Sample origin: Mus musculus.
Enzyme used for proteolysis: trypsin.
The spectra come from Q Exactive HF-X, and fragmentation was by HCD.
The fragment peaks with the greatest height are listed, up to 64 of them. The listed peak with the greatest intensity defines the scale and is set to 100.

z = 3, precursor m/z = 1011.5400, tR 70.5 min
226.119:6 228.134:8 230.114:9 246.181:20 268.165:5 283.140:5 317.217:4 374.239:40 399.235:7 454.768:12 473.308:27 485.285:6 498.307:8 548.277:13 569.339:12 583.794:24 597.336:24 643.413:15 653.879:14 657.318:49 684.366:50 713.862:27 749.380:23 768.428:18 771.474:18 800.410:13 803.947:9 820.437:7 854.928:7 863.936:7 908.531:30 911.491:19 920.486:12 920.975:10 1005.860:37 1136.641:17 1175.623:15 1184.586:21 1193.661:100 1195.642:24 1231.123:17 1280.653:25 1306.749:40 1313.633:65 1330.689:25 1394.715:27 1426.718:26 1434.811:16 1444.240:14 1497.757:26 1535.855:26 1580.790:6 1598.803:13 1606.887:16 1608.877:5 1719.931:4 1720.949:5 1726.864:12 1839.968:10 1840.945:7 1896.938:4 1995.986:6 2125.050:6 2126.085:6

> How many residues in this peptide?
It contains 30 residues.

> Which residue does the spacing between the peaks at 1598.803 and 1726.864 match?
The peaks are 128.061 apart, matching glutamine (Q) with residue mass 128.059.

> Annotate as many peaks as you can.
228.134 GGL internal
230.114 TQ internal
246.181 y2
317.217 y3
374.239 y4
399.235 b3
454.768 y9++
473.308 y5
498.307 b4
548.277 b11-H2O++
569.339 b5
583.794 b12-H2O++
597.336 y12++
643.413 y7
653.879 y13++
657.318 b13++
684.366 b6
713.862 b14++
749.380 b15++
768.428 y15++
771.474 y8
803.947 y16++
854.928 b17-H2O++
863.936 b17++
908.531 y9
911.491 b9
920.486 b18++
1005.860 prec-NH3+++
1136.641 y11
1184.586 b12
1193.661 y12
1231.123 b24++
1280.653 b25++
1306.749 y13
1313.633 b13
1426.718 b14
1434.811 y14
1497.757 b15
1535.855 y15
1580.790 b16-H2O
1598.803 b16
1606.887 y16
1726.864 b17

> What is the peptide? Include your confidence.
- RLEVADGGLDSAELATQLGVEHQAVVGAVK (confidence 99%)

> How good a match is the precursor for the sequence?
m/z (calc) = 1011.5386; error = +1.4 ppm.

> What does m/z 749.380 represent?
m/z: 749.380 | Ion: b15++ | Description: the first 15 residues (RLEVADGGLDSAELA), charge 2+

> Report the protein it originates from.
Phenylalanine--tRNA ligase alpha subunit (Farsa, Q8C0C7), residues 13 to 42 (not unique: other genes encoding it, 1).

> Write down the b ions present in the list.
b3, b4, b5, b6, b9, b12, b13, b14, b15, b16, b17, b18, b24 and b25.